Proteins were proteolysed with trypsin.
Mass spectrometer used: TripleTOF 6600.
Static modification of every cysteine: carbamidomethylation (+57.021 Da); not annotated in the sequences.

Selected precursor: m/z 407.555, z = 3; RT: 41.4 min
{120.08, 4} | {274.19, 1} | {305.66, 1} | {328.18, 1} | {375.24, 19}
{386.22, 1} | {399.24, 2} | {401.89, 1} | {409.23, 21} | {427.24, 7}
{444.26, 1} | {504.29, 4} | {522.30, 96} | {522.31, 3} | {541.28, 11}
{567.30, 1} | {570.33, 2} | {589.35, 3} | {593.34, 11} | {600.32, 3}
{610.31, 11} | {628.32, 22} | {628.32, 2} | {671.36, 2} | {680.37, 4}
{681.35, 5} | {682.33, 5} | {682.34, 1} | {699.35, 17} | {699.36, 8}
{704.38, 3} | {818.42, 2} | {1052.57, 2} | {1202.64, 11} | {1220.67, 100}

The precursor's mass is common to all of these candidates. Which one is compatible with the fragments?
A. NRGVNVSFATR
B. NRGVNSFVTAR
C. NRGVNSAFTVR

C
Match counts for b and y ions: 4 for A, 6 for B and 10 for C.

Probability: 0.99
Assigned peaks:
120.08 imm(F)
274.19 y2
305.66 b6-H2O^2
328.18 b3
375.24 y3
409.23 b4-H2O
427.24 b4
504.29 y4-H2O
522.30 y4
541.28 b5
593.34 y5
600.32 a6
610.31 b6-H2O
628.32 b6
671.36 a7
680.37 y6
681.35 b7-H2O
682.33 b7-NH3
699.36 b7